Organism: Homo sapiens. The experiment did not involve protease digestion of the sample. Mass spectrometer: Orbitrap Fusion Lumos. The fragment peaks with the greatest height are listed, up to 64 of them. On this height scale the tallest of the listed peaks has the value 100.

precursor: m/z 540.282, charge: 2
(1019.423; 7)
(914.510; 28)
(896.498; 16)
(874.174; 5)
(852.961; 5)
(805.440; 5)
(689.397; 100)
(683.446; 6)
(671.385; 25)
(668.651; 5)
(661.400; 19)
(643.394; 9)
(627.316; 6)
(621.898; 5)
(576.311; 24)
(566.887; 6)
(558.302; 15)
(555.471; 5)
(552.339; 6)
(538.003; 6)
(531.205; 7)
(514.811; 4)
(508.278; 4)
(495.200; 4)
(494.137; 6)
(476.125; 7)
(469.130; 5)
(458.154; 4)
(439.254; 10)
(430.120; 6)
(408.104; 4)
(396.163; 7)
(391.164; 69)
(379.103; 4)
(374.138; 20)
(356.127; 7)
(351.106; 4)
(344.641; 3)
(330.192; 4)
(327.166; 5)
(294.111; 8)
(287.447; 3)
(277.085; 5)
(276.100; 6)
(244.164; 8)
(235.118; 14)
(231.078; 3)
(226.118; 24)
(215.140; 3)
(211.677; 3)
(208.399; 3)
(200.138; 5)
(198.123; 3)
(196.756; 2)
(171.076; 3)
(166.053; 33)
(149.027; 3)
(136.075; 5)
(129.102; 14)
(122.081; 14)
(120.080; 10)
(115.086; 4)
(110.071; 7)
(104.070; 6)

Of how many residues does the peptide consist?
Number of residues: 9.

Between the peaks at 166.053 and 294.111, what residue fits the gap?
The gap equals 128.058 and corresponds to glutamine (Q), which has a residue mass of 128.059.

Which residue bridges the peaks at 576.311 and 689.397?
Subtraction gives 113.086, which matches the residue mass of leucine or isoleucine (L/I) (113.084).

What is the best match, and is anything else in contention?
HPILDIPQM[+15.9949]
ID confidence: almost certain
Next best: n/a

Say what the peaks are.
ion	m/z
y1	166.053
y2	294.111
y3	391.164
b2	235.118
b5	576.311
b6	689.397
b8	914.510
y2-H2O	276.100
y2-NH3	277.085
y3-CH4SO	327.166
y3-NH3	374.138
b3-H2O	330.192
b5-H2O	558.302
b6-H2O	671.385
b8-H2O	896.498
a6	661.400
prec-CH4SO 2+	508.278
int(PQ-CO)	198.123
int(PQ)	226.118
int(PILD)	439.254
int(PILDI)	552.339
imm(H)	110.071

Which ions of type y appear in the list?
y1, y2 and y3.